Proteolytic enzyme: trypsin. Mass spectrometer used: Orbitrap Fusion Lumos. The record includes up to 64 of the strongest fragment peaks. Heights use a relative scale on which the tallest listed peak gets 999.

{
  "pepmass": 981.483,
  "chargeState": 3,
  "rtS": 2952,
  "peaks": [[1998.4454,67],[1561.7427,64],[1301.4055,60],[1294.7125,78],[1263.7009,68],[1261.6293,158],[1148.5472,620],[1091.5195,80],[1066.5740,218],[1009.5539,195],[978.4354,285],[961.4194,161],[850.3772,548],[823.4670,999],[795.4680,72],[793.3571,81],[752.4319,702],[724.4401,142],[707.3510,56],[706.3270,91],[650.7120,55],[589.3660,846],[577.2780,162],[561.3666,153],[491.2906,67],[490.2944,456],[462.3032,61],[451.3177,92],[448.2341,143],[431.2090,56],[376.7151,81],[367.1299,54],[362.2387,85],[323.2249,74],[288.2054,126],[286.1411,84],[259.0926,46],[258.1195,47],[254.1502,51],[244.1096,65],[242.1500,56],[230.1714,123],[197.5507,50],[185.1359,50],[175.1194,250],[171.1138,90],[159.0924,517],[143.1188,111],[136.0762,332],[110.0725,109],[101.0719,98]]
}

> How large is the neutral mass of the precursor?
2941.427 Da = 3 × (m/z − 1.00728).

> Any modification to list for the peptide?
Yes, the peptide bears a TMTpro tag on the N-terminus and carbamidomethylation on C22.

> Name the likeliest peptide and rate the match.
(+304.21)-GQVYAWGLDSDGQLGLQGSEEC(+57.02)IR, 0.99

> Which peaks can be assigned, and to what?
{"823.4670": "b5", "589.3660": "b3", "752.4319": "b4", "1148.5472": "y10", "850.3772": "y7", "159.0924": "imm(W)", "490.2944": "b2", "136.0762": "imm(Y)", "978.4354": "y8", "175.1194": "y1", "1066.5740": "b7", "1009.5539": "b6", "577.2780": "y4", "961.4194": "y8-17", "1261.6293": "y11", "561.3666": "a3", "448.2341": "y3", "724.4401": "a4", "288.2054": "y2", "143.1188": "internal-GL-28", "101.0719": "imm(Q)", "706.3270": "y5", "171.1138": "internal-GL", "362.2387": "b1", "286.1411": "internal-GLD", "793.3571": "y6", "1091.5195": "y9", "244.1096": "internal-WG", "1561.7427": "y14", "462.3032": "a2", "242.1500": "internal-QL", "431.2090": "y3-17", "259.0926": "internal-EE"}

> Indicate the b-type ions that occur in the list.
b1, b2, b3, b4, b5, b6 and b7.

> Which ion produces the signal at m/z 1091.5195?
The m/z 1091.5195 peak is y9, meaning the last 9 residues (LQGSEECIR), charge 1+.

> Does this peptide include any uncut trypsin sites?
Zero.